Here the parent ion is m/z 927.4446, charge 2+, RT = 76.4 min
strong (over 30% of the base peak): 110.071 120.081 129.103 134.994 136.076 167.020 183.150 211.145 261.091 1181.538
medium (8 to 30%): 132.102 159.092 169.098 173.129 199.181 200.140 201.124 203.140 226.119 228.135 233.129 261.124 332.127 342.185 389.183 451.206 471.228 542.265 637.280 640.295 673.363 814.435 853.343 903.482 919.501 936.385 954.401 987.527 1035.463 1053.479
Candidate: NAHQWSETVQPIMEAL
Estimated confidence: near certain
Other possibilities: none close
Modifications: none
Calculated monoisotopic mass: 1852.8778 Da
Precursor mass error: -1.7 ppm
Explained intensity: 35%
Bond coverage: 7 of 15
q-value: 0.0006
From protein: COP9 signalosome complex subunit 8 (COPS8, Q99627)
Neutral mass: 1852.875 Da
Fragment annotation: 110.071 = Imm-H, 132.102 = y1+, 159.092 = Imm-W, 203.140 = y2+, 332.127 = int(MEA), 342.185 = int(PIM), 451.206 = b4+, 471.228 = int(PIME), 542.265 = int(PIMEA), 637.280 = b5+, 673.363 = y6+, 954.401 = b8+, 1035.463 = b9-H2O+, 1053.479 = b9+, 1181.538 = b10+

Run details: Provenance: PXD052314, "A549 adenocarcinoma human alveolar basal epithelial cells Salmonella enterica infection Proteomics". Organisms in this study: Escherichia coli and Homo sapiens. Recorded for this sample: strain: A549; material: cells. The samples were not digested with a protease. The spectra come from Orbitrap Exploris 480, and fragmentation was by HCD.